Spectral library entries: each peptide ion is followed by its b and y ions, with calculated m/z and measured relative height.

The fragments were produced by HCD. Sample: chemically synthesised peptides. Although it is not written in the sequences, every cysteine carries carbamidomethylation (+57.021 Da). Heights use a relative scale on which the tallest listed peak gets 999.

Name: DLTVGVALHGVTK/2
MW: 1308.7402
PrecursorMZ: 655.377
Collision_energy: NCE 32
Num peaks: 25
147.113 50 y1+
229.118 490 b2+
248.160 110 y2+
330.166 460 b3+
347.229 20 y3+
363.219 20 y7++
404.250 190 y4+
412.753 20 y8++
429.234 20 b4+
441.264 130 y9++
486.256 80 b5+
490.798 140 y10++
541.309 400 y5+
585.324 20 b6+
597.864 20 y12++
654.393 160 y6+
656.361 20 b7+
725.430 390 y7+
824.499 140 y8+
881.520 999 y9+
906.504 20 b9+
963.526 20 b10+
980.589 290 y10+
1062.594 20 b11+
1081.636 170 y11+

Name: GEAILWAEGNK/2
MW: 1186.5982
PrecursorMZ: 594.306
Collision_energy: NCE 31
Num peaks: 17
147.113 230 y1+
187.071 589 b2+
258.108 949 b3+
261.156 100 y2+
318.177 200 y3+
371.193 340 b4+
409.214 40 y7++
447.220 210 y4+
484.277 60 b5+
518.257 430 y5+
565.796 20 y10++
670.356 30 b6+
704.336 859 y6+
741.393 20 b7+
817.420 999 y7+
930.504 220 y8+
1001.541 220 y9+

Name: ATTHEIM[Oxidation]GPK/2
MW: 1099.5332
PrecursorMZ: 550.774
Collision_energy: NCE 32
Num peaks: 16
173.092 190 b2+
244.166 150 y2+
301.187 200 y3+
411.199 80 b4+
414.208 999 y7++
448.222 110 y4+
464.731 859 y8++
515.255 290 y9++
540.241 160 b5+
561.307 220 y5+
653.325 50 b6+
690.349 460 y6+
800.361 50 b7+
827.408 370 y7+
857.382 100 b8+
928.456 220 y8+

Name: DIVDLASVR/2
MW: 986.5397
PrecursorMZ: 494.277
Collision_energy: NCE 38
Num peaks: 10
175.119 250 y1+
229.118 480 b2+
274.187 40 y2+
328.187 80 b3+
361.219 160 y3+
432.257 330 y4+
443.214 50 b4+
545.341 819 y5+
660.367 999 y6+
759.436 949 y7+

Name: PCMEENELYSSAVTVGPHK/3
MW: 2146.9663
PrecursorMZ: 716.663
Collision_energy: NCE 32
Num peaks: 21
147.113 110 y1+
258.091 140 b2+
284.172 100 y2+
369.219 50 y7++
381.224 290 y3+
389.131 190 b3+
438.246 939 y4+
491.769 70 y10++
518.174 270 b4+
537.314 270 y5+
573.301 60 y11++
638.362 889 y6+
647.216 240 b5+
737.430 639 y7+
761.259 250 b6+
808.468 639 y8+
890.302 789 b7+
895.500 999 y9+
982.532 809 y10+
1003.386 360 b8+
1145.595 380 y11+

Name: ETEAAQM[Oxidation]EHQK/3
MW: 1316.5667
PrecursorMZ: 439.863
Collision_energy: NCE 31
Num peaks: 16
147.113 380 y1+
231.098 230 b2+
271.140 190 y4++
275.171 310 y2+
344.658 100 y5++
408.687 300 y6++
431.177 30 b4+
444.206 999 y7++
479.724 639 y8++
541.273 340 y4+
544.245 180 y9++
594.769 50 y10++
688.308 649 y5+
816.367 210 y6+
887.404 180 y7+
958.441 60 y8+

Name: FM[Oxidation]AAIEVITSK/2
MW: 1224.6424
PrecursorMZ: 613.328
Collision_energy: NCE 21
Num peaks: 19
147.113 20 y1+
234.145 40 y2+
295.111 529 b2+
335.193 110 y3+
366.148 210 b3+
437.185 190 b4+
448.277 80 y4+
539.794 150 y10++
547.345 60 y5+
550.269 90 b5+
676.388 230 y6+
679.312 30 b6+
778.380 60 b7+
789.472 260 y7+
860.509 250 y8+
891.464 50 b8+
931.546 999 y9+
992.512 20 b9+
1078.581 30 y10+